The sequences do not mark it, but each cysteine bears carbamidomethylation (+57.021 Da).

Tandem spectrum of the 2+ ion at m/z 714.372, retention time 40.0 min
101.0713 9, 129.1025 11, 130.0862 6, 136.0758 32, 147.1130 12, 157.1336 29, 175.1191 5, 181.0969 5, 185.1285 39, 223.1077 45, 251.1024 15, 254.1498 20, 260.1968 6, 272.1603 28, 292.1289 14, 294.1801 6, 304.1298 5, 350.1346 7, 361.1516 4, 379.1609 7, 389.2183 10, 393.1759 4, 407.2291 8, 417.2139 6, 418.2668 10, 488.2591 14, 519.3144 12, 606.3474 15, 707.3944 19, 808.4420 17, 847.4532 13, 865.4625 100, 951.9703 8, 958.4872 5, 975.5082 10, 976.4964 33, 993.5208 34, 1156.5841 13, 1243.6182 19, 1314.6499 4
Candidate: LASYQGTTSTGTIK - confident
Elemental formula: C61H102N16O23 | Cleavages seen: 12 of 13 | Protein's organism: Segatella baroniae | Observed mass: 1426.729 Da | Stretches of unproven order: G11-T12
What each peak is: immonium Q (101.0713); y1-H2O (129.1025); y1-NH3 (130.0862); immonium Y (136.0758); y1 (147.1130); a2 (157.1336); b2 (185.1285); int. SY-CO (223.1077); int. SY (251.1024); b3-H2O (254.1498); y2 (260.1968); b3 (272.1603); int. YQ (292.1289); int. SYQ-H2O (361.1516); int. SYQ (379.1609); b4-H2O (417.2139); y4 (418.2668); y10-H2O++ (488.2591); y5 (519.3144); y6 (606.3474); y7 (707.3944); y8 (808.4420); y9-H2O (847.4532); y9 (865.4625); y10-H2O (975.5082); y10-NH3 (976.4964); y10 (993.5208); y11 (1156.5841); y12 (1243.6182); y13 (1314.6499)

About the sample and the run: Origin (species): Segatella baroniae B14. Recorded for this sample: strain: B14; material: cells; medium: M2-B. Cleaved with trypsin. The fragmentation method was HCD, and the measurements were made on Q Exactive HF.